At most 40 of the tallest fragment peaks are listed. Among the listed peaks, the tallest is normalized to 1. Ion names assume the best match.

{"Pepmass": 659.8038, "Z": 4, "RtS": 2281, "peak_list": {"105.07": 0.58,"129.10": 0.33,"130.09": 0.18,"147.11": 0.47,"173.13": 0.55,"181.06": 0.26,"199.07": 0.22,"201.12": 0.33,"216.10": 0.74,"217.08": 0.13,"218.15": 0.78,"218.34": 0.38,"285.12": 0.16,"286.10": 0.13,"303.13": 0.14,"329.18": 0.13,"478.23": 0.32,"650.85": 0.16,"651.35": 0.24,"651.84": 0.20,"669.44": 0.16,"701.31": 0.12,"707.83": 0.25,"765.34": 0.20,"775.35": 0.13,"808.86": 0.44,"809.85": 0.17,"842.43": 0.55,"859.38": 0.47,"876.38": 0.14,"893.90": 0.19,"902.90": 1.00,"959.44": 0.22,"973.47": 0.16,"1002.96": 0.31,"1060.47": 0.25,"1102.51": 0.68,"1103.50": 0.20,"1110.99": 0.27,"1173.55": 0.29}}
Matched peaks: 147.11: y1 +K, 218.15: y2 +A, 775.35: y7, 707.83: y13^2, 765.34: y14^2 +D, 808.86: y15^2 +S, 859.38: y16^2 +T, 902.90: y17^2 +S, 959.44: y18^2 +L, 1002.96: y19^2 +S, 1060.47: y20^2 +N(deam), 1110.99: y21^2 +T, 216.10: b2 +SQ, 303.13: b3 +S, 129.10: y1-H2O, 130.09: y1-NH3, 201.12: y2-NH3, 329.18: y3-H2O, 893.90: y17-H2O^2, 199.07: b2-NH3, 285.12: b3-H2O, 286.10: b3-NH3, 701.31: b7-H2O, 217.08: internal-TN(deam)
Call: SQSLTN(deam)SLSTSDTSHRGTPSEDEAK
How sure: 0.98
Modified residues: deamidation on N6
Elemental formula: C104H170N32O48
Mass error: +0.6 ppm
Protein: Synapsin-3 (Syn3, Q8JZP2)
Neutral mass: 2635.186 Da
Order taken from the database: S1-Q2, T13-T18, P19-E23

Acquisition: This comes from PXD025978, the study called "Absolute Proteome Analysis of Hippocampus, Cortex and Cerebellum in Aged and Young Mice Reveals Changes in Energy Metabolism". The sample material stems from Mus musculus. Sample details: strain: C57BL/10J; extract: SDS lysate, MED FASP LysC and trypsin digest. The proteins had been digested by trypsin. Data were collected with HCD fragmentation on Q Exactive HF.